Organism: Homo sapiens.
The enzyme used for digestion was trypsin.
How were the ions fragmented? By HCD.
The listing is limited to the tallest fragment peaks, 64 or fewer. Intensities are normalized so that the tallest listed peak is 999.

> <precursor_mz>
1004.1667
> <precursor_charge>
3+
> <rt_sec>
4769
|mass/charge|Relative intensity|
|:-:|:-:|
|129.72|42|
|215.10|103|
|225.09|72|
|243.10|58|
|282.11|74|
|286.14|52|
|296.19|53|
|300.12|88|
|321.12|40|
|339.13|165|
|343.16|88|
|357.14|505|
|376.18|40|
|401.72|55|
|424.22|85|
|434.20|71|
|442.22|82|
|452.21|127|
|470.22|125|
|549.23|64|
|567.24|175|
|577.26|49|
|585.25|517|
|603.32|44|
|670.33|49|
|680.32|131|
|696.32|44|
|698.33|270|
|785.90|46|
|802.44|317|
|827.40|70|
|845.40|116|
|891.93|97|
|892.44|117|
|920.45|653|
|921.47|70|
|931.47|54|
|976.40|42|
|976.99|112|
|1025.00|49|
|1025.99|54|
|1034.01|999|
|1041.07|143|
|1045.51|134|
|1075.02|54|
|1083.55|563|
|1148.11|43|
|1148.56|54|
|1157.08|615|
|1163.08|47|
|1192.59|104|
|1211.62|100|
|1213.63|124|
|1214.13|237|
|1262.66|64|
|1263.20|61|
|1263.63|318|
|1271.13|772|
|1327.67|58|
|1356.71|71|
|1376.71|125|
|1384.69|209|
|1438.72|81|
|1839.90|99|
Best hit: [+42.0106]-EAGGIDLFVGGIGPDGHIAFNEPGSSLVSR (0.99)
Molecular formula: C133H204N36O44
Precursor mass error: -1.6 ppm
Explained intensity: 87%
From protein: Glucosamine-6-phosphate deaminase 2 (GNPDA2, Q8TDQ7)
Order taken from the database: E1-A2, P14-D15, G16-H17, P23-R30
Ion assignments:
802.44  y8
401.72  y8 2+
931.47  y9
1045.51  y10
1192.59  y11
1263.63  y12
1376.71  y13
785.90  y15 2+
891.93  y17 2+
1839.90  y18
920.45  y18 2+
976.99  y19 2+
1034.01  y21 2+
1083.55  y22 2+
1157.08  y23 2+
1213.63  y24 2+
1271.13  y25 2+
1327.67  y26 2+
1384.69  y28 2+
243.10  b2
300.12  b3
357.14  b4
470.22  b5
585.25  b6
698.33  b7
845.40  b8
1025.00  y21-H2O 2+
1075.02  y22-NH3 2+
1148.56  y23-NH3 2+
225.09  b2-H2O
282.11  b3-H2O
339.13  b4-H2O
452.21  b5-H2O
567.24  b6-H2O
680.32  b7-H2O
827.40  b8-H2O
215.10  a2
442.22  a5
286.14  GID internal
343.16  GGID internal
376.18  DLF internal
892.44  y17 2+ iso1
1214.13  y24 2+ iso1